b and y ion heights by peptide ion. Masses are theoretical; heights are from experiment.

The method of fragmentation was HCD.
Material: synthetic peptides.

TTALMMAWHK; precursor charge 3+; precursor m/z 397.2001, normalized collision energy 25
147.113 / 154 "y1"
203.103 / 345 "b2"
235.629 / 9 "y3^2+"
271.148 / 134 "y4^2+"
274.140 / 130 "b3"
284.172 / 411 "y2"
336.668 / 86 "y5^2+"
387.224 / 159 "b4"
402.188 / 408 "y6^2+"
458.730 / 501 "y7^2+"
470.251 / 414 "y3"
494.249 / 724 "y8^2+"
518.264 / 258 "b5"
541.288 / 760 "y4"
544.773 / 349 "y9^2+"
672.329 / 907 "y5"
803.369 / 999 "y6"
916.453 / 227 "y7"
987.490 / 14 "y8"

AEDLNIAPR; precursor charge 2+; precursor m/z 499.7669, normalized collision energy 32
175.119 / 228 "y1"
201.087 / 530 "b2"
272.172 / 414 "y2"
285.672 / 8 "y5^2+"
316.114 / 809 "b3"
342.214 / 5 "y6^2+"
343.209 / 833 "y3"
429.198 / 43 "b4"
456.293 / 474 "y4"
464.248 / 7 "y8^2+"
543.241 / 59 "b5"
570.336 / 999 "y5"
656.325 / 40 "b6"
683.420 / 374 "y6"
798.447 / 880 "y7"
927.489 / 37 "y8"

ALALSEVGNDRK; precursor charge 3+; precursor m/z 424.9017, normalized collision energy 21
147.113 / 6 "y1"
152.111 / 3 "y2^2+"
185.128 / 170 "b2"
256.166 / 40 "b3"
303.214 / 14 "y2"
344.690 / 13 "y6^2+"
409.212 / 9 "y7^2+"
452.728 / 131 "y8^2+"
509.270 / 165 "y9^2+"
544.788 / 999 "y10^2+"
589.305 / 31 "y5"
601.330 / 67 "y11^2+"
688.374 / 16 "y6"
817.416 / 7 "y7"
904.448 / 21 "y8"

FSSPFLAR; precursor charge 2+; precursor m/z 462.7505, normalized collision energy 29
175.119 / 84 "y1"
235.108 / 182 "b2"
246.156 / 91 "y2"
253.658 / 22 "y4^2+"
302.184 / 671 "y5^2+"
345.700 / 147 "y6^2+"
359.240 / 275 "y3"
506.309 / 382 "y4"
603.361 / 999 "y5"
690.393 / 795 "y6"
777.425 / 571 "y7"

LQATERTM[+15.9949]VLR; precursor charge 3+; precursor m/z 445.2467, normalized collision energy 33
175.119 / 263 "y1"
242.150 / 225 "b2"
288.203 / 58 "y2"
313.187 / 32 "b3"
387.271 / 54 "y3"
396.231 / 78 "y6^2+"
460.753 / 91 "y7^2+"
511.277 / 229 "y8^2+"
546.795 / 999 "y9^2+"
610.824 / 350 "y10^2+"
635.354 / 35 "y5"

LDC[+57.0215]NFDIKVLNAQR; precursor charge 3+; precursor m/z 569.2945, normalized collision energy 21
175.119 / 22 "y1"
229.118 / 244 "b2"
374.215 / 28 "y3"
389.149 / 52 "b3"
414.756 / 76 "y7^2+"
471.298 / 320 "y8^2+"
488.258 / 135 "y4"
528.812 / 91 "y9^2+"
553.271 / 59 "b9^2+"
601.342 / 129 "y5"
602.346 / 115 "y10^2+"
650.260 / 45 "b5"
659.367 / 289 "y11^2+"
700.410 / 75 "y6"
739.383 / 999 "y12^2+"
765.287 / 113 "b6"
796.896 / 814 "y13^2+"
878.371 / 28 "b7"

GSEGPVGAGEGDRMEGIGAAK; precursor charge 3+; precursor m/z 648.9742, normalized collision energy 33
145.061 / 145 "b2"
147.113 / 161 "y1"
218.150 / 103 "y2"
230.150 / 29 "y5^2+"
274.103 / 81 "b3"
289.187 / 24 "y3"
331.125 / 66 "b4"
346.208 / 97 "y4"
459.293 / 14 "y5"
466.753 / 18 "y9^2+"
516.314 / 44 "y6"
527.246 / 16 "b6"
552.777 / 52 "y11^2+"
617.298 / 45 "y12^2+"
645.809 / 205 "y13^2+"
681.328 / 117 "y14^2+"
709.838 / 999 "y15^2+"
759.372 / 235 "y16^2+"
807.899 / 312 "y17^2+"
836.410 / 370 "y18^2+"
900.931 / 53 "y19^2+"
932.498 / 27 "y9"
1104.547 / 22 "y11"
1290.611 / 34 "y13"
1418.669 / 20 "y15"

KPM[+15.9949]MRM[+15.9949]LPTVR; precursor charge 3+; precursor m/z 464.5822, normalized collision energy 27
175.119 / 85 "y1"
226.155 / 18 "b2"
236.648 / 30 "y4^2+"
274.187 / 8 "y2"
330.670 / 16 "b5^2+"
366.707 / 6 "y6^2+"
375.235 / 13 "y3"
404.187 / 25 "b6^2+"
444.758 / 10 "y7^2+"
460.729 / 22 "b7^2+"
472.288 / 144 "y4"
504.231 / 6 "b4"
510.278 / 33 "y8^2+"
559.780 / 31 "b9^2+"
583.796 / 96 "y9^2+"
585.372 / 24 "y5"
609.314 / 47 "b10^2+"
632.322 / 999 "y10^2+"
732.407 / 14 "y6"

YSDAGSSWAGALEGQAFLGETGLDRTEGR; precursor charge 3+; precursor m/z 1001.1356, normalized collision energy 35
175.119 / 345 "y1"
181.095 / 69 "y3^2+"
232.140 / 323 "y2"
251.103 / 103 "b2"
366.130 / 245 "b3"
462.231 / 183 "y4"
595.792 / 108 "y11^2+"
618.332 / 269 "y5"
761.386 / 103 "y14^2+"
825.416 / 92 "y15^2+"
853.926 / 541 "y16^2+"
918.448 / 241 "y17^2+"
974.990 / 227 "y18^2+"
1004.512 / 98 "y9"
1010.508 / 168 "y19^2+"
1039.019 / 999 "y20^2+"
1074.538 / 829 "y21^2+"
1167.577 / 472 "y22^2+"
1211.093 / 380 "y23^2+"
1254.609 / 235 "y24^2+"
1283.120 / 211 "y25^2+"
1318.639 / 110 "y26^2+"

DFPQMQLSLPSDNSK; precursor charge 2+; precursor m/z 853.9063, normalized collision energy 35
147.113 / 175 "y1"
234.145 / 48 "y2"
263.103 / 34 "b2"
348.188 / 137 "y3"
360.155 / 17 "b3"
463.215 / 53 "y4"
488.214 / 49 "b4"
550.247 / 68 "y5"
619.254 / 28 "b5"
647.299 / 999 "y6"
722.859 / 96 "y13^2+"
760.384 / 156 "y7"
847.416 / 302 "y8"
960.500 / 169 "y9"
1088.558 / 73 "y10"
1219.599 / 120 "y11"

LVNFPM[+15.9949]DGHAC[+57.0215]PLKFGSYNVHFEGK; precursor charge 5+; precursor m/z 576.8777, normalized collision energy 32
147.113 / 438 "y1"
204.134 / 615 "y2"
213.160 / 726 "b2"
309.156 / 173 "y5^2+"
327.203 / 269 "b3"
333.177 / 224 "y3"
358.690 / 94 "y6^2+"
474.271 / 68 "b4"
480.245 / 456 "y4"
497.243 / 70 "y8^2+"
540.759 / 61 "y9^2+"
541.616 / 109 "y14^3+"
549.755 / 95 "b10^2+"
569.270 / 233 "y10^2+"
617.304 / 472 "y5"
642.804 / 428 "y11^2+"
664.325 / 200 "y17^3+"
683.332 / 104 "y18^3+"
684.322 / 91 "b18^3+"
706.852 / 294 "y12^2+"
716.373 / 251 "y6"
721.674 / 109 "y19^3+"
722.336 / 209 "b19^3+"
755.359 / 281 "b20^3+"
770.686 / 159 "y20^3+"
803.037 / 999 "y21^3+"
811.920 / 283 "y14^2+"
830.416 / 243 "y7"
852.060 / 117 "y22^3+"
891.935 / 153 "y15^2+"
927.454 / 141 "y16^2+"
993.479 / 79 "y8"
1080.511 / 105 "y9"
1082.007 / 105 "y19^2+"
1083.001 / 70 "b19^2+"
1137.532 / 243 "y10"
1284.601 / 239 "y11"
1412.696 / 69 "y12"

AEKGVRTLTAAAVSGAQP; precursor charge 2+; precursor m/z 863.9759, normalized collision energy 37
116.071 / 212 "y1"
201.087 / 98 "b2"
244.129 / 203 "y2"
315.166 / 122 "y3"
329.182 / 42 "b3"
386.203 / 85 "b4"
478.780 / 94 "b9^2+"
514.298 / 333 "b10^2+"
549.817 / 885 "b11^2+"
585.336 / 999 "b12^2+"
621.844 / 40 "y13^2+"
634.870 / 162 "b13^2+"
641.373 / 118 "b6"
671.378 / 45 "y14^2+"
678.386 / 92 "b14^2+"
706.896 / 78 "b15^2+"
742.415 / 100 "b16^2+"
742.421 / 100 "b7"
806.444 / 41 "b17^2+"
855.505 / 89 "b8"
956.552 / 71 "b9"
1027.589 / 196 "b10"
1098.627 / 430 "b11"
1169.664 / 862 "b12"
1268.732 / 291 "b13"
1355.764 / 64 "b14"
1412.786 / 131 "b15"
1483.823 / 240 "b16"

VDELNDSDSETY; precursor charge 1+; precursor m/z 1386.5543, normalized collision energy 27
182.081 / 33 "y1"
215.103 / 260 "b2"
283.129 / 107 "y2"
344.145 / 999 "b3"
412.171 / 40 "y3"
457.229 / 481 "b4"
571.272 / 351 "b5"
614.230 / 63 "y5"
686.299 / 708 "b6"
701.262 / 66 "y6"
773.331 / 290 "b7"
816.289 / 74 "y7"
888.358 / 629 "b8"
930.332 / 221 "y8"
975.390 / 299 "b9"
1043.416 / 150 "y9"
1104.433 / 391 "b10"
1172.459 / 42 "y10"
1205.480 / 237 "b11"